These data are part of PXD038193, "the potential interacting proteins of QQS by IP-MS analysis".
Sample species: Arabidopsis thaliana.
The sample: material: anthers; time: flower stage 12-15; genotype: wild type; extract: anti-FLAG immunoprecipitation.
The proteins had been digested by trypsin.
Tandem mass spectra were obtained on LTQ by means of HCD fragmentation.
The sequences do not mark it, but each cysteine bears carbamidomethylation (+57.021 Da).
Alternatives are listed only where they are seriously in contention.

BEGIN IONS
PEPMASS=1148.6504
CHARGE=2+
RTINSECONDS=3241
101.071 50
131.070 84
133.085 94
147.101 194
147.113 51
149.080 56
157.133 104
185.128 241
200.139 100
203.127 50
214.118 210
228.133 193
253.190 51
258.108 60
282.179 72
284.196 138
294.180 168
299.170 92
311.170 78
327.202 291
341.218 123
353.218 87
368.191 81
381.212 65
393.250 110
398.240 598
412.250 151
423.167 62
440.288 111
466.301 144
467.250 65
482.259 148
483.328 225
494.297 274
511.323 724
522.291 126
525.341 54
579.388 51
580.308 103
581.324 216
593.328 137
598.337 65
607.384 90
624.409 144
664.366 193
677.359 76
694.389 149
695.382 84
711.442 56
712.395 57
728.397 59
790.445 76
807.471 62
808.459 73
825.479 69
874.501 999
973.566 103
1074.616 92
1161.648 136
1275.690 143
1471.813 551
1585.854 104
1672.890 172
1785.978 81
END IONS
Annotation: 147.113: y1 +K; 294.180: y2 +F; 393.250: y3 +V; 522.291: y4 +E; 593.328: y5 +A; 664.366: y6 +A; 874.501: y8 +PI; 973.566: y9 +V; 1074.616: y10 +T; 1161.648: y11 +S; 581.324: y11^2; 1275.690: y12 +N; 1471.813: y14 +PV; 1585.854: y15 +N; 1672.890: y16 +S; 1785.978: y17 +I; 185.128: b2 +AI; 284.196: b3 +V; 398.240: b4 +N; 511.323: b5 +I; 624.409: b6 +I; 711.442: b7 +S; 825.479: b8 +N; 381.212: b4-17; 494.297: b5-17; 607.384: b6-17; 807.471: b8-18; 808.459: b8-17; 157.133: a2; 483.328: a5; 200.139: int. NI-28; 214.118: int. VN; 228.133: int. NI; 282.179: int. PIA; 311.170: int. NPV; 327.202: int. IVN; 341.218: int. NII; 353.218: int. PIAA; 440.288: int. IVNI; 482.259: int. PIAAE
Rank 1: AIVNIISNPVNSTVPIAAEVFK
Match probability: 0.65
Other candidates: AIVNLISNPVNSTVPIAAEVFK, 0.35
Neutral mass: 2295.286 Da